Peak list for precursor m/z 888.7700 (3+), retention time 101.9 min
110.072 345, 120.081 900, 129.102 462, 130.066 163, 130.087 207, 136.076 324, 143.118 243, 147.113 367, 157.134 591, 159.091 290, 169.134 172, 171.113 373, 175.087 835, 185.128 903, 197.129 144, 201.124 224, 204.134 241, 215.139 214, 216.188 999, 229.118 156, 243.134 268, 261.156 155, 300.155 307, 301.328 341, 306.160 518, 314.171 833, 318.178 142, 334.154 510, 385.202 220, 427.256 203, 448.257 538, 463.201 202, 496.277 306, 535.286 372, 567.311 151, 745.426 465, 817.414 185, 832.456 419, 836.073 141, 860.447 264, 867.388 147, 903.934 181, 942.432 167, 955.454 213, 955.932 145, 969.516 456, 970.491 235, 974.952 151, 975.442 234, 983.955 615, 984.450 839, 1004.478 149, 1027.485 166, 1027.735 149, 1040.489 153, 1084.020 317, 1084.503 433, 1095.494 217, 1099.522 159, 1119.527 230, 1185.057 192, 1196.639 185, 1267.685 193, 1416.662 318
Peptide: ALELASLGCSSDSYANIHSPISPFGK - firm
PTMs: none
Calculated monoisotopic mass: 2663.2901 Da
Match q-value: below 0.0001
Species: Mus musculus
Order taken from the database: A1-L2, S10-Y14, N16-I17, P20-I21, P23-F24
Matched peaks: 110.07 (Imm-H); 120.08 (Imm-F); 129.10 (y1-H2O); 130.09 (y1-NH3); 136.08 (Imm-Y); 143.12 (int. LG-CO); 147.11 (y1); 157.13 (a2); 171.11 (int. LG); 185.13 (b2); 201.12 (int. SL); 204.13 (y2); 215.14 (int. LE-CO); 243.13 (int. LE); 314.17 (b3); 427.26 (b4); 448.26 (y4); 535.29 (y5); 567.31 (b6-H2O); 745.43 (y7); 832.46 (y8); 903.93 (y17++); 955.45 (y18++); 969.52 (y9); 974.95 (y19-H2O++); 975.44 (y19-NH3++); 983.96 (y19++); 984.45 (y19++ iso1); 1040.49 (y20++); 1084.02 (y21++); 1119.53 (y22++); 1196.64 (y11); 1267.69 (y12)

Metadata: Material from Mus musculus was analysed. Label-free total protein approach proteomics comparing young (1 month) and aged (22 month) mouse brains. Hippocampus, frontal cortex and cerebellum from five animals per age group were analysed to assess age-related changes in energy metabolism and neurotransmission proteins. Recorded for this sample: strain: C57BL/10J; extract: SDS lysate, MED FASP LysC and trypsin digest. enzyme=trypsin. Instrument = Q Exactive HF; fragmentation = HCD.